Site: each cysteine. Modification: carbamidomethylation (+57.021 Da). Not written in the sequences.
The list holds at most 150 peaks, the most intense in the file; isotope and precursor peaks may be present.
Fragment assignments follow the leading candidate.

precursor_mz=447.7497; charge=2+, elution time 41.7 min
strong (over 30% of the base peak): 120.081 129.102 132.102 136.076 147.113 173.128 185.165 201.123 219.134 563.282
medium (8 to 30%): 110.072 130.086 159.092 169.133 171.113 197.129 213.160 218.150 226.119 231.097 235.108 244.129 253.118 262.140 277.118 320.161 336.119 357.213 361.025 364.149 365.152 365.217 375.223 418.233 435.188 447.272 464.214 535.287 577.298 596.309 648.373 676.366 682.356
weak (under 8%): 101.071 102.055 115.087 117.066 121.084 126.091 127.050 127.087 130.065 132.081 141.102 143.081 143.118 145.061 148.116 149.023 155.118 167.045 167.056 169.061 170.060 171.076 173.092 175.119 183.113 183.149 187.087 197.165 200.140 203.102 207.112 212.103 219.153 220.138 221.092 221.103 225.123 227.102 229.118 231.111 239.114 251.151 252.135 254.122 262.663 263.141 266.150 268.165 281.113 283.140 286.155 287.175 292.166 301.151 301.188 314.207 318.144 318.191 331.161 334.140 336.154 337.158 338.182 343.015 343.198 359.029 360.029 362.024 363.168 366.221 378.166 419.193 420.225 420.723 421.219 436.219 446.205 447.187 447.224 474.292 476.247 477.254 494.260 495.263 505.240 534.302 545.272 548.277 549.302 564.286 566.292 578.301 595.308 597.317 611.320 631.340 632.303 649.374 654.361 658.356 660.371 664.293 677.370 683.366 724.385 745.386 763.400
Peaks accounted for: y2 at 219.134; y1 at 132.102; b5 at 563.282; immonium Y at 136.076; y2-18 at 201.123; b6 at 676.366; internal DGY at 336.119; a5 at 535.287; b2 at 244.129; a6 at 648.373; internal DGYV at 435.188; b4 at 464.214; internal GYV at 320.161; b2-18 at 226.119; b7 at 763.400; b5 iso1 at 564.286; a4 at 436.219; b5-18 at 545.272; y3-18 at 314.207; b6-18 at 658.356; b3-18 at 283.140; b3 at 301.151; b2-17 at 227.102; b7-18 at 745.386; b6 iso1 at 677.370; y2 iso1 at 220.138; a6 iso1 at 649.374
Candidate peptides: {"KDGYVLSL": "99%"}
Formula: C41H67N9O13
Mass error: -1.1 ppm
Bond coverage: 6 of 7
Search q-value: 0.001
Specificity: one end was not made by the enzyme

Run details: Protein cleavage by trypsin. Mass spectrometer used: Q Exactive HF-X.